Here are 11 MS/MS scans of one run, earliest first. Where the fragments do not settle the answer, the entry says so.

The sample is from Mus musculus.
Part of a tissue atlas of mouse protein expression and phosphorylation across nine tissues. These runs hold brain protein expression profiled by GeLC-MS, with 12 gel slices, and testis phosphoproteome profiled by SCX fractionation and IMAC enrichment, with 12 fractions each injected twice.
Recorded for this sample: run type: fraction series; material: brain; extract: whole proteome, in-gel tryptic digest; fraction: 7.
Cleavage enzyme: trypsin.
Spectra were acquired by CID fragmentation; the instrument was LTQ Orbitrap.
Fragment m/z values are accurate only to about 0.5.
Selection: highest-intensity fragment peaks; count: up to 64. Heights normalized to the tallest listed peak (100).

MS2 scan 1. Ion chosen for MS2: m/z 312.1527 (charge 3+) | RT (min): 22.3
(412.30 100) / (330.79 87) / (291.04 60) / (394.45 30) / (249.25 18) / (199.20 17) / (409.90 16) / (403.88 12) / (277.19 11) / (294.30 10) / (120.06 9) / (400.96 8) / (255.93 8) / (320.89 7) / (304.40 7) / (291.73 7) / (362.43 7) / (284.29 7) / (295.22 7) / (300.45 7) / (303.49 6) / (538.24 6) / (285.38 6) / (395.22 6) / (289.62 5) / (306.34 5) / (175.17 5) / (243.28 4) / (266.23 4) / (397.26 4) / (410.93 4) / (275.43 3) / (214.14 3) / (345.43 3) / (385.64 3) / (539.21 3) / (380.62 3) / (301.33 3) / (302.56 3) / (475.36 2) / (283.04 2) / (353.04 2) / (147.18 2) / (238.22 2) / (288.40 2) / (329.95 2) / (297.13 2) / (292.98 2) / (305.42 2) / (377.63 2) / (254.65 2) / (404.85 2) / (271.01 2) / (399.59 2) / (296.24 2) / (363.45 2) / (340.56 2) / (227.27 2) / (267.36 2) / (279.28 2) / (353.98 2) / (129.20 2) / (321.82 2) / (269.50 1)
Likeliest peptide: FM(+15.99)NELHK (0.30)
Measured neutral mass: 933.436 Da
Peak identities:
- F immonium, 120.06
- y1, 147.18
- y3(2+), 199.20
- b2-H2O, 277.19
- y2, 284.29
- y6(2+), 394.45
- y3, 397.26
- b4, 538.24

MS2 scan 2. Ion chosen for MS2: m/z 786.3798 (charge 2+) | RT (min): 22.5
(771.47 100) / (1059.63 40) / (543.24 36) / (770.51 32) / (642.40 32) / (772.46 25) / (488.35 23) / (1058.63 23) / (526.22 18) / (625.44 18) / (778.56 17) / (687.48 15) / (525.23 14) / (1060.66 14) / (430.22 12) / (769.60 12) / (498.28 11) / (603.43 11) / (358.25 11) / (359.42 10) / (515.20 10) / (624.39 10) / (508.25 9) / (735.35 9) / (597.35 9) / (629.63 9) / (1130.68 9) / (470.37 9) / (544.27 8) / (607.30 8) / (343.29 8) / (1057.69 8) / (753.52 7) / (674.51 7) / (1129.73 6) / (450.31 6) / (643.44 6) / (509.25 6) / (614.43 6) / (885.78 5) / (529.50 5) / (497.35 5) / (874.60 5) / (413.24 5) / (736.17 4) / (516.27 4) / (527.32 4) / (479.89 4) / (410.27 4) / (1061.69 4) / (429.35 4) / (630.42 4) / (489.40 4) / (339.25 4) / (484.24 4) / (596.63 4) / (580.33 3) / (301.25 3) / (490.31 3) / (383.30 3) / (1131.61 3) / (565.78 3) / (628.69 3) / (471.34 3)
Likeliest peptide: unknown
Measured neutral mass: 1570.745 Da

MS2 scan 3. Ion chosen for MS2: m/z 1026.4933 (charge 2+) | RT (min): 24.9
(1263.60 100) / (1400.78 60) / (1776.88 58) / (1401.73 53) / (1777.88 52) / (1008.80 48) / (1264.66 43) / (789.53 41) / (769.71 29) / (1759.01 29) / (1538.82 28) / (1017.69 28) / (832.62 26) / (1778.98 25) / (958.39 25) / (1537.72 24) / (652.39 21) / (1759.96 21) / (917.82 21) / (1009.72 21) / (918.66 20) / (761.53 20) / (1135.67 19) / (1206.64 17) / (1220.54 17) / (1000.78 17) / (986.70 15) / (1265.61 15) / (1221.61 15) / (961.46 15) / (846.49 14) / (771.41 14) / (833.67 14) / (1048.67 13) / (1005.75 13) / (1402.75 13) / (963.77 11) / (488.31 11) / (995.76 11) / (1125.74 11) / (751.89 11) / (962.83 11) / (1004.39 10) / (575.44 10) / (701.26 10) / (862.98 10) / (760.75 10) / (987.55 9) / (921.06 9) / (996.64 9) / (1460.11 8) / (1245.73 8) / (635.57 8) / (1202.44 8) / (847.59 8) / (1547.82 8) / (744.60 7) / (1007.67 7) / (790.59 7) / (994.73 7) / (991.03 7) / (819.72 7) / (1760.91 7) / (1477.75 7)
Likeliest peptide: LSQSVHHGASSEGSLSPDTR (0.99)
Mods: none | Measured neutral mass: 2050.972 Da
Peak identities:
- y4, 488.31
- y5, 575.44
- b6-NH3, 635.57
- b6, 652.39
- y14(2+), 701.26
- a7, 761.53
- y15(2+), 769.71
- b7-H2O, 771.41
- b7, 789.53
- b7 iso1, 790.59
- y8, 832.62
- y8 iso1, 833.67
- b8, 846.49
- b8 iso1, 847.59
- y9, 961.46
- b10, 1004.39
- precursor-H2O(2+), 1017.69
- y10, 1048.67
- y11, 1135.67
- b12-H2O, 1202.44
- y12, 1206.64
- b12, 1220.54
- b12 iso1, 1221.61
- y13-H2O, 1245.73
- y13, 1263.60
- y13 iso1, 1264.66
- y14, 1400.78
- y14 iso1, 1401.73
- b15, 1477.75
- y15, 1537.72
- y15 iso1, 1538.82
- b16-NH3, 1547.82
- b18-H2O, 1759.01
- b18-H2O iso1, 1759.96
- b18, 1776.88
- b18 iso1, 1777.88

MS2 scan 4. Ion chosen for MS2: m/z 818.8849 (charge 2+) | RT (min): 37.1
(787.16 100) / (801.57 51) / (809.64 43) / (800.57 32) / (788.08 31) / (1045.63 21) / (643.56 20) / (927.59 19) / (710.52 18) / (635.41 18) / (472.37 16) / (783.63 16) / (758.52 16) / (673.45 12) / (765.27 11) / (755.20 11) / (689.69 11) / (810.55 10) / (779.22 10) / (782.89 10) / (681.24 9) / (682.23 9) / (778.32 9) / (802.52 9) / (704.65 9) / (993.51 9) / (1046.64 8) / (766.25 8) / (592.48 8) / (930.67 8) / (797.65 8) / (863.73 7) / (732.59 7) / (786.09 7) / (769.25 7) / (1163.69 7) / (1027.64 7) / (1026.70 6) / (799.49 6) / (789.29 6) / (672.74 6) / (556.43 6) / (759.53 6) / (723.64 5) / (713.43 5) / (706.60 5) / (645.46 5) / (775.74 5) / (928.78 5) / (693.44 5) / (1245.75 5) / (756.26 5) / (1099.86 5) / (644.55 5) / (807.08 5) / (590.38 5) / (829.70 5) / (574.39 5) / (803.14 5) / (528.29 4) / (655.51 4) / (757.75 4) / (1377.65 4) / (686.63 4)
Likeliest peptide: GAC(+57.02)ANHVSTM(+15.99)ANFLK (0.50)
Measured neutral mass: 1635.755 Da
Peak identities:
- y5, 592.48
- b13(2+), 689.69
- b7-NH3, 693.44
- b7, 710.52
- y13(2+), 755.20
- b8, 797.65
- precursor-H2O(2+), 809.64
- y8, 927.59
- y8 iso1, 928.78
- y9, 1026.70
- b10-H2O, 1027.64
- b10, 1045.63
- b10 iso1, 1046.64
- y10, 1163.69
- b13, 1377.65

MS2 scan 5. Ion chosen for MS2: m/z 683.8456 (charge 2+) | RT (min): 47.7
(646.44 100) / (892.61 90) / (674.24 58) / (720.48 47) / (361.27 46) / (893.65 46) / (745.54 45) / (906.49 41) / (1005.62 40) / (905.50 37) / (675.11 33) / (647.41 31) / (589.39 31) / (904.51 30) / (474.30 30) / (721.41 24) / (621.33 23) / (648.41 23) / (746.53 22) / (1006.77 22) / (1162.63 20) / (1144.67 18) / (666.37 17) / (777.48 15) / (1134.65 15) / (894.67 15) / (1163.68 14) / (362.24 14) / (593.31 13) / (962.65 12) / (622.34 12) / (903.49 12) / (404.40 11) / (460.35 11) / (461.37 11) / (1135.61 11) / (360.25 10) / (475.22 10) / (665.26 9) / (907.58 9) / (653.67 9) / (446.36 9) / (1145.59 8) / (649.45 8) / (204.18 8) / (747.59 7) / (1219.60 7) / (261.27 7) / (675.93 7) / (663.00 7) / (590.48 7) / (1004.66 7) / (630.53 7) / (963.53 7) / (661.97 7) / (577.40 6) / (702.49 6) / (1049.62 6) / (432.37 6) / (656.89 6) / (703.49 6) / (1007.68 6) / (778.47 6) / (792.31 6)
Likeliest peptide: no confident match
Measured neutral mass: 1365.677 Da

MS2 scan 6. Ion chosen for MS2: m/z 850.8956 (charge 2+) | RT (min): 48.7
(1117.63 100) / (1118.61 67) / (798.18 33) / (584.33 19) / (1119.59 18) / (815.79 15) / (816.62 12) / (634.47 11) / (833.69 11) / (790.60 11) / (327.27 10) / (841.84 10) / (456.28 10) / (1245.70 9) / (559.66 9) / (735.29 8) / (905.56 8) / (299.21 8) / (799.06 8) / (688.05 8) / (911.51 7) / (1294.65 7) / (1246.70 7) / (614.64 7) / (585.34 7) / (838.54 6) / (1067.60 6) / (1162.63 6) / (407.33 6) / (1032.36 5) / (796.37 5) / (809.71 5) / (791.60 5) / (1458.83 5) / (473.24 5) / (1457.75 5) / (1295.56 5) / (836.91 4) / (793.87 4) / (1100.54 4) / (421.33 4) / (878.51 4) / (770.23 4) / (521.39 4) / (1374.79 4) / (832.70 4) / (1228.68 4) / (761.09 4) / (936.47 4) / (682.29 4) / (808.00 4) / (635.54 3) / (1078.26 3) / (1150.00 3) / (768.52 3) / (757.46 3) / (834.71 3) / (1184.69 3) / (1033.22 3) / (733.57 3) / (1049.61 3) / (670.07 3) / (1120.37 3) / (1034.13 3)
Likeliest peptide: unknown
Measured neutral mass: 1699.777 Da

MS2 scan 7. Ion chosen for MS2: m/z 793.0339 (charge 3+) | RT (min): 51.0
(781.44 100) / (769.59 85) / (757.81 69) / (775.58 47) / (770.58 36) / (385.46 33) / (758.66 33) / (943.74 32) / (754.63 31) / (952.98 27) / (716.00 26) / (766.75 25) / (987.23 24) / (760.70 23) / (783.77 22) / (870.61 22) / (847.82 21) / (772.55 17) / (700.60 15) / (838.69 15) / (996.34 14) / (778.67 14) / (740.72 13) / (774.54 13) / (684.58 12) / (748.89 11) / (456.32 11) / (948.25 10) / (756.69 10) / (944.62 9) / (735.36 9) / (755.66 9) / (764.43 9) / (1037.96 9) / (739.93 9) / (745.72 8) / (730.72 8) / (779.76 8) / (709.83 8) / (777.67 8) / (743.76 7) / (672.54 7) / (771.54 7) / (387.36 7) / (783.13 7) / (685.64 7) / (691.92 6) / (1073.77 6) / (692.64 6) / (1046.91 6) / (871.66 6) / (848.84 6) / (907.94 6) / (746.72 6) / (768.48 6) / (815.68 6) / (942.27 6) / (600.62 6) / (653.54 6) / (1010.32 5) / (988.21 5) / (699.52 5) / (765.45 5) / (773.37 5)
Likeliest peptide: no confident match
Measured neutral mass: 2376.080 Da

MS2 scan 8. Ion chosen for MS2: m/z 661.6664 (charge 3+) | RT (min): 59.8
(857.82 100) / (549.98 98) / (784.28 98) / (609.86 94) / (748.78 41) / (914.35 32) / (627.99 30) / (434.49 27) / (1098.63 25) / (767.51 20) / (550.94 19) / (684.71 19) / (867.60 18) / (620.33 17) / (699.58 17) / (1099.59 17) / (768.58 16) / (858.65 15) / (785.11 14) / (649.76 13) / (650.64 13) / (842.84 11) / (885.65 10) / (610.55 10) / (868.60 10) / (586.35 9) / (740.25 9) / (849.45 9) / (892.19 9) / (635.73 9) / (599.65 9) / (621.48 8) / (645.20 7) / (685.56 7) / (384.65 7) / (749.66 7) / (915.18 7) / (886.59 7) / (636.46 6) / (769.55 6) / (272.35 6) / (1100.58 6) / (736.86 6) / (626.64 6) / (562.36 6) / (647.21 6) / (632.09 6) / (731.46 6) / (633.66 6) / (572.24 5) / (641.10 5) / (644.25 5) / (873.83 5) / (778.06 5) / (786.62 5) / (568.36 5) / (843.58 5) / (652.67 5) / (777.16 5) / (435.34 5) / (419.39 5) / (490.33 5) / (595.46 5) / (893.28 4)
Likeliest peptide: no peptide assigned
Measured neutral mass: 1981.977 Da

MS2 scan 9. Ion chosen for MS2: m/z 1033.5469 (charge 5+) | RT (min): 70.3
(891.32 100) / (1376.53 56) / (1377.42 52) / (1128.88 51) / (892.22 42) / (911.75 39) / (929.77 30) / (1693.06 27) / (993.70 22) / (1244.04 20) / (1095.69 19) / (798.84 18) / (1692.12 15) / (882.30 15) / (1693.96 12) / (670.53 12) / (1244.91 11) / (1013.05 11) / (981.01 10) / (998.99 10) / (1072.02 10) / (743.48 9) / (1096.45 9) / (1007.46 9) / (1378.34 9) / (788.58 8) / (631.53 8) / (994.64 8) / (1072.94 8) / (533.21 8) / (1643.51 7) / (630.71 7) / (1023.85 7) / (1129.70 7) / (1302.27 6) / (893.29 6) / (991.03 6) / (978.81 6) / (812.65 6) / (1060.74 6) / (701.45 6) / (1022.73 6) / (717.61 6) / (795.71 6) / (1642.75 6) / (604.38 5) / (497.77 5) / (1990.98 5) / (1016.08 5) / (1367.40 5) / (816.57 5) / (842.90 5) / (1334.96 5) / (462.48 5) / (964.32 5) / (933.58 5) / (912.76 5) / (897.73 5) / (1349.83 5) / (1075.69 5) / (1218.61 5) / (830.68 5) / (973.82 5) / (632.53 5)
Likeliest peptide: unidentified
Measured neutral mass: 5162.698 Da

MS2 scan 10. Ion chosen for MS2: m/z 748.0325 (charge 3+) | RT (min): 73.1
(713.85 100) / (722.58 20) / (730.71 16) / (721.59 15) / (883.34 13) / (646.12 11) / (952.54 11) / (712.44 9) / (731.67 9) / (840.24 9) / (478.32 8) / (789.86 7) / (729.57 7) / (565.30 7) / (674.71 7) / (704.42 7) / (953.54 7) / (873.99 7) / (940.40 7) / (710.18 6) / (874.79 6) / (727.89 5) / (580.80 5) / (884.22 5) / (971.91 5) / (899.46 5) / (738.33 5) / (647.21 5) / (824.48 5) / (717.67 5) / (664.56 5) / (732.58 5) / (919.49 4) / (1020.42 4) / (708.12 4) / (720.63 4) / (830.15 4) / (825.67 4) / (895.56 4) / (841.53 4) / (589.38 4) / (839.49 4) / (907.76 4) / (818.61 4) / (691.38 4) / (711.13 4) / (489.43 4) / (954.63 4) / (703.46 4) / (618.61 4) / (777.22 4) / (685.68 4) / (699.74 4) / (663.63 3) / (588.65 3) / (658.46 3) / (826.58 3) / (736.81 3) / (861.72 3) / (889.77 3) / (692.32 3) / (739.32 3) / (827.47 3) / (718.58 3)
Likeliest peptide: DPHVAMQALTLLGAC(+57.02)VSNC(+57.02)GK (0.80)
Measured neutral mass: 2241.076 Da
Peak identities:
- y4, 478.32
- y5, 565.30
- b12(2+), 646.12
- y7, 824.48
- b17(2+), 883.34
- y8, 895.56
- y9, 952.54
- y9 iso1, 953.54

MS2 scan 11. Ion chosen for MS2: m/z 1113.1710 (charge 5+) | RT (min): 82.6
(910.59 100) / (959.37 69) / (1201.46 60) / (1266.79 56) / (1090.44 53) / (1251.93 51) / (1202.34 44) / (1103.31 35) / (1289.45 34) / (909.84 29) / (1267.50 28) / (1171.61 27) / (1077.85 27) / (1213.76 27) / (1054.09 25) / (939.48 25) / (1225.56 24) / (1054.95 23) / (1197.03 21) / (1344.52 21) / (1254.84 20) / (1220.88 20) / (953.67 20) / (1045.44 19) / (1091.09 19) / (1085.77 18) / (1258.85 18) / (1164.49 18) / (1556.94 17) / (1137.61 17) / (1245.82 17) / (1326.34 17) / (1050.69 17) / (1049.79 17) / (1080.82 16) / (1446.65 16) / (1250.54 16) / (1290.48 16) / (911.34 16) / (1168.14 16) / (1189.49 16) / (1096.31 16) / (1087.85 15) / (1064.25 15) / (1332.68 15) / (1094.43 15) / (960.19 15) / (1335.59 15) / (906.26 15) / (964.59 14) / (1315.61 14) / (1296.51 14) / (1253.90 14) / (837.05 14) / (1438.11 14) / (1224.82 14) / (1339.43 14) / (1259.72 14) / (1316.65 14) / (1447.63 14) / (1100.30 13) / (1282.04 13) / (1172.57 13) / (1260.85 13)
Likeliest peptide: unknown
Measured neutral mass: 5560.819 Da